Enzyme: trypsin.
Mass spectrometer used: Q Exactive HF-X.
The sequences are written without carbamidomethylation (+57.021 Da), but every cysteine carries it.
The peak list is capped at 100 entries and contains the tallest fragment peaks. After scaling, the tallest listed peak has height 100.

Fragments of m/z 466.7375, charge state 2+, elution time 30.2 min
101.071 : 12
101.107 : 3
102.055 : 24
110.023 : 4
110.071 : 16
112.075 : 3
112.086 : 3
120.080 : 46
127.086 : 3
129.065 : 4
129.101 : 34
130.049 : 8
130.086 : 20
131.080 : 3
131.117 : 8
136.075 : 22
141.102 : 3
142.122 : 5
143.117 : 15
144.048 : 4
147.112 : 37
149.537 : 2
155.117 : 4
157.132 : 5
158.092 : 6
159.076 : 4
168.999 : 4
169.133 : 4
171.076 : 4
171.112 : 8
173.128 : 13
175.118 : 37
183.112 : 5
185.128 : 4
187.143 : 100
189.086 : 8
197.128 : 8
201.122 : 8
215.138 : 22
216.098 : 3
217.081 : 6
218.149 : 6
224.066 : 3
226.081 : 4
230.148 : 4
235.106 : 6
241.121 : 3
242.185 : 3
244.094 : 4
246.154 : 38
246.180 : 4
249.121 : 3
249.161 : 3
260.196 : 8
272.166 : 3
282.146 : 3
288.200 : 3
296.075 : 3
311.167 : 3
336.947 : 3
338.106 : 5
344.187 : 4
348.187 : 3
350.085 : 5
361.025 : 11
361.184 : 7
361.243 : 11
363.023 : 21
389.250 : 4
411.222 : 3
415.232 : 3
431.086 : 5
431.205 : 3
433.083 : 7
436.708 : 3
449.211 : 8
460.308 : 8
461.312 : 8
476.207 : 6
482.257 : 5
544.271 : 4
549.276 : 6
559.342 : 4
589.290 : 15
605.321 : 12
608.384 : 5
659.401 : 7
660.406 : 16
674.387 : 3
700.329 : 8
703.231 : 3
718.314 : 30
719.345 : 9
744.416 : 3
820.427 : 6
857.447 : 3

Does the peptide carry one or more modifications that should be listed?
None.

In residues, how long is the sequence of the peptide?
A total of 8 residues.

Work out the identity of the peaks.
175.118 -> y1; 246.154 -> y2; 361.184 -> y3; 476.207 -> y4; 589.290 -> y5; 215.138 -> b2; 158.092 -> y1-NH3; 197.128 -> b2-H2O; 187.143 -> a2; 102.055 -> E immonium; 112.086 -> R-NH3 immonium

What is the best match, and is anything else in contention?
TLELDDAR
Match probability: 99%

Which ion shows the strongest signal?
The annotation at m/z 187.143 is a2, which stands for the first 2 residues (TL), charge 1+, minus CO.